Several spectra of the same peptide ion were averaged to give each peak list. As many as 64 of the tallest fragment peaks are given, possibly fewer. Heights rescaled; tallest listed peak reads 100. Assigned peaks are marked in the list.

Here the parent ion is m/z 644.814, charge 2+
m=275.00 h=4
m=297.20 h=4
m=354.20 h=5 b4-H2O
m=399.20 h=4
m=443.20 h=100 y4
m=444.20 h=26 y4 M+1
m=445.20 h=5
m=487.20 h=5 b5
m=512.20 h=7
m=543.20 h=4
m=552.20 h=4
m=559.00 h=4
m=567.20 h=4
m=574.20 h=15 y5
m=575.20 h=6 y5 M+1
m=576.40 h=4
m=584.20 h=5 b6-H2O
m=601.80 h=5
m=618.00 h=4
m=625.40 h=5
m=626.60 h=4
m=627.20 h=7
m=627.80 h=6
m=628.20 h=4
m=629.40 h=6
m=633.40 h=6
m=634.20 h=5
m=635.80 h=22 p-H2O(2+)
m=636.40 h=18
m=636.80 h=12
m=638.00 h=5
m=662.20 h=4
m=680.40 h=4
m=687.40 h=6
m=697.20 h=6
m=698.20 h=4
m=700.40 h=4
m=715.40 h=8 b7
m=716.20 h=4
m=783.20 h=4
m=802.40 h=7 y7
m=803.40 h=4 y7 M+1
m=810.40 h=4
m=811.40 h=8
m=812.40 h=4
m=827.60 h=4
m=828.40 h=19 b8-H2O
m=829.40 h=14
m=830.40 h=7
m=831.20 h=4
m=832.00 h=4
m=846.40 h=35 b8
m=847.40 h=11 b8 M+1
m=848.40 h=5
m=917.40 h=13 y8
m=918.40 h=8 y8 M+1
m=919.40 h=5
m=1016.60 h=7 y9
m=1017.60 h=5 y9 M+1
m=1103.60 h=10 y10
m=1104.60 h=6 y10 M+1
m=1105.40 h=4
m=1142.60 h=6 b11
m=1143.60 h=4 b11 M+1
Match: GQSVDDLMPAQK
Reliability: 99%
Other contenders: none
Modified residues: none
Elemental formula: C53H89N15O20S
Theoretical neutral mass: 1287.6129 Da
Explained intensity: 59%
Backbone bonds with an ion: 7 of 11
Order not shown by the fragments: G1-Q2, D6-L7, P9-Q11

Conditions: The analysed material came from Danio rerio. These are CID spectra. Expect fragment mass errors of up to 0.5 m/z.